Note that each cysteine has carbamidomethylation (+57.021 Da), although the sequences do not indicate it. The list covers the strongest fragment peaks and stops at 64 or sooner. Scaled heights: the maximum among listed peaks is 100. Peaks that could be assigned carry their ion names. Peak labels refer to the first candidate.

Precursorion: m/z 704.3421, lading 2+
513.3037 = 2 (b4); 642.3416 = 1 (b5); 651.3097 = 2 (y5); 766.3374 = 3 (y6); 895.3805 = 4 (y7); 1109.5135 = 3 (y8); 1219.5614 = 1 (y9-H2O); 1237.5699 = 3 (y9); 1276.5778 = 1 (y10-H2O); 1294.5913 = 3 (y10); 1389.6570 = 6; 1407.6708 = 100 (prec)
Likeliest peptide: IGQK[hydroxyisobutyryl]EDFEEAR
Confidence: probable
Modified residues: hydroxyisobutyrylation on K4; Calculated mass: 1406.6678 Da; Matched intensity: 95%; Backbone bonds with an ion: 6 of 10; Protein: Argininosuccinate synthase (Ass1, P16460); Protein positions: 38-48; Taxon: Mus musculus; Termini: one end was not made by the enzyme

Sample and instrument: The sample comes from Mus musculus. Sample conditions: material: kidney. The sample was digested using trypsin. Spectra from timsTOF Pro. Fragment peaks have been charge-reduced to 1+ wherever their charge could be determined.